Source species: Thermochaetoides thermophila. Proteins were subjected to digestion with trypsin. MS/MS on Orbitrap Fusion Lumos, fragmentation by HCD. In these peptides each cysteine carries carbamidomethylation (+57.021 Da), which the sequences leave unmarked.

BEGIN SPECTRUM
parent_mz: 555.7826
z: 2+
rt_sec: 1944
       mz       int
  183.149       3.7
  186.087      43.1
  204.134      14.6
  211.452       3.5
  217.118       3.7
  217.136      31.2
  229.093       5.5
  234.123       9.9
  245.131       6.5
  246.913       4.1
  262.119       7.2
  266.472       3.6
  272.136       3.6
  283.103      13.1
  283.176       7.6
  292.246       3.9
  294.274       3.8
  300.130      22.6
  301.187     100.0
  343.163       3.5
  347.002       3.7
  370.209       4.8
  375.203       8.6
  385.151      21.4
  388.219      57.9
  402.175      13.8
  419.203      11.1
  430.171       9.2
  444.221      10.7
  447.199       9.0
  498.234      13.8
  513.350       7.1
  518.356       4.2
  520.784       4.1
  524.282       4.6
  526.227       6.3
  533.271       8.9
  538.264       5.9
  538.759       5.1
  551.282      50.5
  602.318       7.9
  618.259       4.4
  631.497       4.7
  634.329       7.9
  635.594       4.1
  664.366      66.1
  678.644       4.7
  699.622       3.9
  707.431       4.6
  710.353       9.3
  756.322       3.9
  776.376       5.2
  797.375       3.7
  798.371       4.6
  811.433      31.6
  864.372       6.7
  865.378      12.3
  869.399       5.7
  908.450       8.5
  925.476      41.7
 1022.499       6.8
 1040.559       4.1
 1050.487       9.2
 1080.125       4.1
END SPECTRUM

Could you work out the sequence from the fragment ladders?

Converting the precursor at m/z 555.7826 (2+) to neutral mass gives 1109.551 Da.

y series, C-terminal residue first, counted from water plus a proton (19.018):
y2 204.134: +185.116 = a gap that fits G + K (order open)
y3 301.187: +97.053 = P
y4 388.219: +87.032 = S
y5 551.282: +163.063 = Y
y6 664.366: +113.084 = L/I
y7 811.433: +147.067 = F
y8 925.476: +114.043 = N
Going from the last y ion to the whole peptide (MH+): 185.08 = a gap that fits A + N, or G + Q (order open)

From a start of one proton (1.007), the b ions read from the N-terminal end:
b2 186.087: +185.080 = a gap that fits A + N, or G + Q (order open)
b3 300.130: +114.043 = N
b4 447.199: +147.069 = F

Reading, N- to C-terminus: [gap 185.080]NFLYSP[gap 185.116] (unresolved stretches are given as masses). I and L are not distinguished.

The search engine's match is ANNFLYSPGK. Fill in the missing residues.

The gap of 185.080 is AN, calculated 185.080.
The gap of 185.116 is GK, calculated 185.116.
Whole peptide: calculated 1109.551 Da, measured 1109.551.

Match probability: 0.99
Assigned peaks: 186.09 b2+ | 204.13 y2+ | 229.09 int. NN | 234.12 int. NF-CO | 262.12 int. NF | 272.14 a3+ | 283.10 b3-NH3+ | 283.18 y3-H2O+ | 300.13 b3+ | 301.19 y3+ | 370.21 y4-H2O+ | 375.20 int. NFL | 388.22 y4+ | 419.20 a4+ | 430.17 b4-NH3+ | 447.20 b4+ | 533.27 y5-H2O+ | 538.26 int. NFLY | 551.28 y5+ | 664.37 y6+ | 811.43 y7+ | 908.45 y8-NH3+ | 925.48 y8+ | 1022.50 y9-NH3+